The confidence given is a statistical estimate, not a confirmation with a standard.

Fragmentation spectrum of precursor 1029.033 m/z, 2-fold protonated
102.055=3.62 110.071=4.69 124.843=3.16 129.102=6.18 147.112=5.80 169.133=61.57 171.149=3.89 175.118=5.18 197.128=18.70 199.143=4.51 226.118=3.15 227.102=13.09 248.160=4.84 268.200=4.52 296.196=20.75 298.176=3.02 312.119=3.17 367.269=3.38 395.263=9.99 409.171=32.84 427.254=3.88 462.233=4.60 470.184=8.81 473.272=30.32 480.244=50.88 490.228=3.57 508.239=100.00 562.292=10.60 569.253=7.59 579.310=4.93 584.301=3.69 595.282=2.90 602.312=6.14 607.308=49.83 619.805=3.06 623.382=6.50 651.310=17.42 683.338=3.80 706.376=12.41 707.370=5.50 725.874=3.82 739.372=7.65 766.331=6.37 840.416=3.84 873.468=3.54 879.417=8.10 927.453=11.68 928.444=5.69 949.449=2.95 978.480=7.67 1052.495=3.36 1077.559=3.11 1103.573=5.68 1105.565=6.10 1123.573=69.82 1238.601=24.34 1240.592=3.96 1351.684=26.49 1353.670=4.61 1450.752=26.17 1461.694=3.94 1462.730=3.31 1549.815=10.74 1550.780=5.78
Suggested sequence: (-17.03)-QAEPVVVLDPVSTHEPQTK
Match probability: 0.99
Modified residues: cyclisation to pyroglutamate on the N-terminus | Elemental formula: C91H145N23O31 | Explained intensity: 85% | Protein match: Shootin-1 (SHTN1, A0MZ66) | Residues: 575-593 | Organism: Homo sapiens | Measured neutral mass: 2056.051 Da | Order not fixed by the main ion series: Q1-E3, P10-V11, P16-Q17
Fragment matches:
102.055=3.62(imm(E)) 110.071=4.69(imm(H)) 124.843=3.16(none) 129.102=6.18(y1-H2O) 147.112=5.80(y1) 169.133=61.57(int PV-CO) 171.149=3.89(int VV-CO) 175.118=5.18(none) 197.128=18.70(int PV) 199.143=4.51(int VV) 226.118=3.15(int PQ) 227.102=13.09(int EP) 248.160=4.84(y2) 268.200=4.52(none) 296.196=20.75(int PVV) 298.176=3.02(none) 312.119=3.17(b3) 367.269=3.38(none) 395.263=9.99(int PVVV) 409.171=32.84(b4) 427.254=3.88(int VVLD) 462.233=4.60(none) 470.184=8.81(none) 473.272=30.32(y4) 480.244=50.88(a5) 490.228=3.57(b5-H2O) 508.239=100.00(b5) 562.292=10.60(y10++) 569.253=7.59(none) 579.310=4.93(a6) 584.301=3.69(y5-H2O) 595.282=2.90(none) 602.312=6.14(y5) 607.308=49.83(b6) 619.805=3.06(y11++) 623.382=6.50(none) 651.310=17.42(int PVSTHE) 683.338=3.80(none) 706.376=12.41(b7) 707.370=5.50(none) 725.874=3.82(y13++) 739.372=7.65(y6) 766.331=6.37(none) 840.416=3.84(y7) 873.468=3.54(y16++) 879.417=8.10(none) 927.453=11.68(y8) 928.444=5.69(none) 949.449=2.95(none) 978.480=7.67(none) 1052.495=3.36(none) 1077.559=3.11(none) 1103.573=5.68(none) 1105.565=6.10(y10-H2O) 1123.573=69.82(y10) 1238.601=24.34(y11) 1240.592=3.96(none) 1351.684=26.49(y12) 1353.670=4.61(none) 1450.752=26.17(y13) 1461.694=3.94(none) 1462.730=3.31(none) 1549.815=10.74(y14) 1550.780=5.78(none)

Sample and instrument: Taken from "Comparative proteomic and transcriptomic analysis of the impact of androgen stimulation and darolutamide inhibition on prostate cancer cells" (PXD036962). The biological source of the sample is Homo sapiens. Sample details: strain: VCaP; material: prostate cancer cell line. Peptides were generated by digestion with trypsin. Mass spectrometer: Q Exactive Plus. Fragmentation method: HCD.